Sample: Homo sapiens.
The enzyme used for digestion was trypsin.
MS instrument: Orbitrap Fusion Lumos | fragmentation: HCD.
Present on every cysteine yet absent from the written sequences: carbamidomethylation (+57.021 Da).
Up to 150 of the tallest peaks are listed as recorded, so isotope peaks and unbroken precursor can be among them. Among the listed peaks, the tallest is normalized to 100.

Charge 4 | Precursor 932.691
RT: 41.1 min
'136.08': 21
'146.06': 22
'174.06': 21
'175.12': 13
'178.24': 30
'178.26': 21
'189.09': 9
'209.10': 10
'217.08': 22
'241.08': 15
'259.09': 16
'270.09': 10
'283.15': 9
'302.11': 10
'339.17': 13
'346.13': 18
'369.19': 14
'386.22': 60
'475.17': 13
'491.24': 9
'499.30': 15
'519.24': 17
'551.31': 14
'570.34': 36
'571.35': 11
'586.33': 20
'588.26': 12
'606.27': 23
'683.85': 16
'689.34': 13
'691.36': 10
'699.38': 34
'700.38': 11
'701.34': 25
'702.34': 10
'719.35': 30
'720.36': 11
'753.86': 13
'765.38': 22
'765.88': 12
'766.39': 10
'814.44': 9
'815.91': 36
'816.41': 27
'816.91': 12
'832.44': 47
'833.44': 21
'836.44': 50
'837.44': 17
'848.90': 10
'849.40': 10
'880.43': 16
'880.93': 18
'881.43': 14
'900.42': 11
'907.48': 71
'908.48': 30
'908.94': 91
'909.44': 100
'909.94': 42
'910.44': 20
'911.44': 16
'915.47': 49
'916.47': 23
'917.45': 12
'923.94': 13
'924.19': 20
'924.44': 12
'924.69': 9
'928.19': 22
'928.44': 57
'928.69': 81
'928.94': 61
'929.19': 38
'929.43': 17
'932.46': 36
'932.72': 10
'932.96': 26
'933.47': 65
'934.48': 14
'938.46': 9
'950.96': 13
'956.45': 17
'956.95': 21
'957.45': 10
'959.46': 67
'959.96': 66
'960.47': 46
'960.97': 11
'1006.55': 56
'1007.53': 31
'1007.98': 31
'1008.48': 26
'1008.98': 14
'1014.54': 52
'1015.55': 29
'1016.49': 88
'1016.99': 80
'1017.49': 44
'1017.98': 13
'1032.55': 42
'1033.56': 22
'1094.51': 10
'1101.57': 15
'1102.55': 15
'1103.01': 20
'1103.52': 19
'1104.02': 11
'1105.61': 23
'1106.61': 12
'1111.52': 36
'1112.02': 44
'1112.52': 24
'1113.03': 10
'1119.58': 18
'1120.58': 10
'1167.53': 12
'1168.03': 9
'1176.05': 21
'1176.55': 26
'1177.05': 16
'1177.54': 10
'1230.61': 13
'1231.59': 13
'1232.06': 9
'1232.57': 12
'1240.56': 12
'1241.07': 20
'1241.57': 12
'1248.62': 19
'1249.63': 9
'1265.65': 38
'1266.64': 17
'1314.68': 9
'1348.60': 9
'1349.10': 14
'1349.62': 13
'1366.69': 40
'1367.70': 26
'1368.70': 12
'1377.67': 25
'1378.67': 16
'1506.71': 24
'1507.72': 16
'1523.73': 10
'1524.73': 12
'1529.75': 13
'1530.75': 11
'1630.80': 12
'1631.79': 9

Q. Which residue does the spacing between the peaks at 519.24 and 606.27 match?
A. The spacing of 87.03 matches serine (S), whose residue mass is 87.03.

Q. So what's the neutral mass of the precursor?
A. The calculation (m/z − 1.00728) × 4 returns 3726.735 Da.

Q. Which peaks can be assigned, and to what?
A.
175.12,y1 +R
386.22,y3 +PN
499.30,y4 +L
570.34,y5 +A
699.38,y6 +E
836.44,y7 +H
907.48,y8 +A
1006.55,y9 +V
1105.61,y10 +V
1265.65,y11 +C
1366.69,y12 +T
683.85,y12²⁺
1529.75,y13 +Y
765.38,y13²⁺
1630.80,y14 +T
815.91,y14²⁺
880.43,y15²⁺ +E
908.94,y16²⁺ +G
959.46,y17²⁺ +T
1016.49,y18²⁺ +N
1111.52,y19²⁺ +W(kyn)
1176.05,y20²⁺ +E
1240.56,y21²⁺ +E
1348.60,y23²⁺ +SE
519.24,b4
606.27,b5 +S
719.35,b6 +I
832.44,b7 +L
1032.55,b9 +TV
1119.58,b10 +S
1248.62,b11 +E
1377.67,b12 +E
689.34,b12²⁺
1506.71,b13 +E
753.86,b13²⁺
848.90,b14²⁺ +W(kyn)
956.45,b16²⁺ +NT
1232.06,b21²⁺
369.19,y3-NH3
1007.98,y18-NH3²⁺
1103.01,y19-NH3²⁺
1167.53,y20-NH3²⁺
588.26,b5-H2O
701.34,b6-H2O
915.47,b8-H2O
1014.54,b9-H2O
1101.57,b10-H2O
1230.61,b11-H2O
283.15,a2
491.24,a4
691.36,a6
928.19,p-H2O⁴⁺
928.44,p-NH3⁴⁺
189.09,int. SE-CO
209.10,int. AH
217.08,int. SE
241.08,int. EE-H2O
259.09,int. EE
346.13,int. SEE
475.17,int. SEEE
136.08,imm(Y)
571.35,y5 M+1
700.38,y6 M+1
702.34,b6-H2O M+1
720.36,b6 M+1
765.88,y13²⁺ M+1
766.39,y13²⁺ M+2
816.41,y14²⁺ M+1
816.91,y14²⁺ M+2
833.44,b7 M+1
837.44,y7 M+1
849.40,b14²⁺ M+1
880.93,y15²⁺ M+1
881.43,y15²⁺ M+2
908.48,y8 M+1
909.44,y16²⁺ M+1
909.94,y16²⁺ M+2
910.44,y16²⁺ M+3
916.47,b8-H2O M+1
928.69,p-NH3⁴⁺ M+1
928.94,p-NH3⁴⁺ M+2
929.19,p-NH3⁴⁺ M+3
956.95,b16²⁺ M+1
957.45,b16²⁺ M+2
959.96,y17²⁺ M+1
960.47,y17²⁺ M+2
960.97,y17²⁺ M+3
1008.48,y18-NH3²⁺ M+1
1015.55,b9-H2O M+1
1016.99,y18²⁺ M+1
1017.49,y18²⁺ M+2
1033.56,b9 M+1
1103.52,y19-NH3²⁺ M+1
1104.02,y19-NH3²⁺ M+2
1106.61,y10 M+1
1112.02,y19²⁺ M+1
1112.52,y19²⁺ M+2
1113.03,y19²⁺ M+3
1168.03,y20-NH3²⁺ M+1
1176.55,y20²⁺ M+1
1177.05,y20²⁺ M+2
1177.54,y20²⁺ M+3
1232.57,b21²⁺ M+1
1241.07,y21²⁺ M+1
1241.57,y21²⁺ M+2
1249.63,b11 M+1
1266.64,y11 M+1
1349.10,y23²⁺ M+1
1349.62,y23²⁺ M+2
1367.70,y12 M+1
1368.70,y12 M+2
1378.67,b12 M+1
1507.72,b13 M+1
1530.75,y13 M+1
1631.79,y14 M+1

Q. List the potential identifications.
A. YFAHSILTVSEEEW(kyn)NTGETYTCVVAHEALPNR (prob. 90%)

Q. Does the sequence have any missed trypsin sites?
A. No missed sites.

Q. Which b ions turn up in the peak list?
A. b4, b5, b6, b7, b9, b10, b11, b12, b13, b14, b16 and b21.

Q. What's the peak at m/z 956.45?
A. Peak at m/z 956.45, assigned b16²⁺: the first 16 residues (YFAHSILTVSEEEWNT), charge 2+.